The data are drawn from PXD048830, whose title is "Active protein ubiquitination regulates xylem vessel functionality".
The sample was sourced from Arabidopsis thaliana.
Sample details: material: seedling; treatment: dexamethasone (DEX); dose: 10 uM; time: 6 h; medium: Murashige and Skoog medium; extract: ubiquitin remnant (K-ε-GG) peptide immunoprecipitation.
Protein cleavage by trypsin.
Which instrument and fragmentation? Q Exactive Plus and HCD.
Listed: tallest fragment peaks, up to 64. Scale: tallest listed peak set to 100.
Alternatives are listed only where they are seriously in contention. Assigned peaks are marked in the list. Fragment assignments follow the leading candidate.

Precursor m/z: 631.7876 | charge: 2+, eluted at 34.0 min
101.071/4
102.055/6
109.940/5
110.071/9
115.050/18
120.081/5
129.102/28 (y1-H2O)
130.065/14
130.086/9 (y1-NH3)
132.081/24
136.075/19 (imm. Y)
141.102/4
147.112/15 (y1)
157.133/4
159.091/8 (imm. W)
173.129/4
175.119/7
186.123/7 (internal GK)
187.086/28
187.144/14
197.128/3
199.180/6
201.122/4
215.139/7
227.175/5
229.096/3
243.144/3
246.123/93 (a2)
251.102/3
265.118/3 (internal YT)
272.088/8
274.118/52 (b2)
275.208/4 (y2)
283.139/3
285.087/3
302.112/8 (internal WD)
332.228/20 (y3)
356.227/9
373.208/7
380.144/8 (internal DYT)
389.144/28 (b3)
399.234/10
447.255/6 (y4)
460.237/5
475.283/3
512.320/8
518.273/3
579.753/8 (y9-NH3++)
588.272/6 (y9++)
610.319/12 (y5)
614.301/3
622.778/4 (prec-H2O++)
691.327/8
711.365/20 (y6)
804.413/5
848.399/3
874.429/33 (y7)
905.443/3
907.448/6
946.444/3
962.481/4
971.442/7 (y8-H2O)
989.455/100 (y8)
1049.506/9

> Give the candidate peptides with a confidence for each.
SWDYTYDGKK (very strong)

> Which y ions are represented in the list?
y1, y2, y3, y4, y5, y6, y7, y8 and y9.

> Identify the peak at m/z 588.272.
The peak at m/z 588.272 is assigned to y9++, which represents the last 9 residues (WDYTYDGKK), charge 2+.